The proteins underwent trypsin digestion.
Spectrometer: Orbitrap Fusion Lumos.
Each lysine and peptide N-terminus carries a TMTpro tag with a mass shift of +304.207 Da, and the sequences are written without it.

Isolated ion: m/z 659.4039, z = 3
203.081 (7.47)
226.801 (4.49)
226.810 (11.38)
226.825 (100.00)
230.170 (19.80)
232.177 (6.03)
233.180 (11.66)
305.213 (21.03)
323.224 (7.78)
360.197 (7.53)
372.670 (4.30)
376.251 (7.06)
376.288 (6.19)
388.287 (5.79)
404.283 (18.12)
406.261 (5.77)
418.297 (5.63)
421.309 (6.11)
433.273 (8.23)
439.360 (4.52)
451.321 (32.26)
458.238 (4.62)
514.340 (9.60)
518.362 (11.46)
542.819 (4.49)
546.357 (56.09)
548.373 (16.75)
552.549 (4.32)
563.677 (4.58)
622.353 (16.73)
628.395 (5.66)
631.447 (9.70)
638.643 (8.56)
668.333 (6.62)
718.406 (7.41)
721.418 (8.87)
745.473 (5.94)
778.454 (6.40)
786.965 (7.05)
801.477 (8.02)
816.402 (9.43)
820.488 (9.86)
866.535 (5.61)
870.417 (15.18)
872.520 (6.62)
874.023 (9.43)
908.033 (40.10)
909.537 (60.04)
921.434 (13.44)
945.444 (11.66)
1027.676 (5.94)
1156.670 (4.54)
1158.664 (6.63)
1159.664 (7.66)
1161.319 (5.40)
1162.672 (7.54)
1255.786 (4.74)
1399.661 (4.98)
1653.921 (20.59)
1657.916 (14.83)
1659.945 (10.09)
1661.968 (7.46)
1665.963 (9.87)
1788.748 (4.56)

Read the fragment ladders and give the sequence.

The precursor has m/z 659.4039 and charge 3+, which gives a neutral mass of 1975.190 Da.

Start at 19.018 (water plus a proton) and follow the y series from the C-terminus:
y1 451.321: +432.303 = K(+304.21)
y? 1027.676: +576.355 = a gap of unknown composition
y? 1255.786: +228.110 = perhaps D + L/I, or E + V, or M + P (order unknown)
From the last y ion to the whole peptide (MH+): 720.41 = a gap of unknown composition

b ladder as read from the N-terminus, with a proton (1.007) as the base:
b1 404.283: +403.276 = V with the terminal +304.21
b? 622.353: +218.070 = perhaps A + M(+15.99), or M + S (order unknown)
b? 721.418: +99.065 = V
b? 820.488: +99.070 = V

b 820.488 plus y 1027.676 differs from the neutral mass plus two protons by 129.04 = E

Putting the steps together: V<218.070>VVE<576.355>K. This is not a full sequence.

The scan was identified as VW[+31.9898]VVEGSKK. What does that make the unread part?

- W[+31.9898]: calculated 218.069, observed 218.070
- GSK[+304.2071]: calculated 576.356, observed 576.355
Whole peptide: calculated 1975.192 Da, measured 1975.190.

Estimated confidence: 0.90
Fragment annotation: {"451.321": "y1", "1027.676": "y4", "514.340": "y4^2+", "1255.786": "y6", "628.395": "y6^2+", "786.965": "y8^2+", "404.283": "b1", "622.353": "b2", "721.418": "b3", "820.488": "b4", "778.454": "y8-NH3^2+", "376.288": "a1", "305.213": "cleaved tag"}